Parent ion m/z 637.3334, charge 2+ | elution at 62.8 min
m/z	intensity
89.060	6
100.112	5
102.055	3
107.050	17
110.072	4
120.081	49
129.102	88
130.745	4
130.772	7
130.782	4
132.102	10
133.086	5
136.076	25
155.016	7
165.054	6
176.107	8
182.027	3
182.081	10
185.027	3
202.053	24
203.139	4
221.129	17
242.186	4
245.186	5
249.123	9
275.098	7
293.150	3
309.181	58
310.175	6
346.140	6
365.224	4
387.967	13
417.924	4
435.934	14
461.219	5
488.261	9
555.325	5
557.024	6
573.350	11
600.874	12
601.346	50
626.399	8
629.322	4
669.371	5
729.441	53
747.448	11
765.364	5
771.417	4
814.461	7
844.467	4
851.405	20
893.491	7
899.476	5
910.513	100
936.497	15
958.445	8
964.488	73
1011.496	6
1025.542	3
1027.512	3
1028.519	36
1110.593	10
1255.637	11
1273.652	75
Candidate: FTDPRAYLKY
Match confidence: 0.99
Not ruled out: n/a
PTMs: none
Formula: C61H88N14O16
Monoisotopic mass: 1272.6503 Da
Precursor error: +1.5 ppm
Cleavages seen: 5 of 9
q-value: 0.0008
From protein: 1-acyl-sn-glycerol-3-phosphate acyltransferase delta (AGPAT4, Q9NRZ5)
Measured neutral mass: 1272.652 Da
Explained peaks: 120.081 [imm. F], 136.076 [imm. Y], 182.081 [y1+], 221.129 [a2+], 249.123 [b2+], 293.150 [y2-NH3+], 310.175 [y2+], 346.140 [b3-H2O+], 488.261 [int. PRAY], 601.346 [int. PRAYL], 729.441 [int. PRAYLK], 851.405 [b7+], 893.491 [y7-NH3+], 910.513 [y7+], 936.497 [a8+], 964.488 [b8+], 1025.542 [y8+], 1273.652 [precursor+]

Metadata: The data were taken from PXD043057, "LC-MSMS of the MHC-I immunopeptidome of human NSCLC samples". The biological material was derived from Homo sapiens. Sample details: material: lung tumor tissue; clinical group: non-small cell lung carcinoma; extract: MHC class I immunoprecipitation (W6/32), eluted peptides. The workflow contained no protease digestion step. Instrument | orbitrap.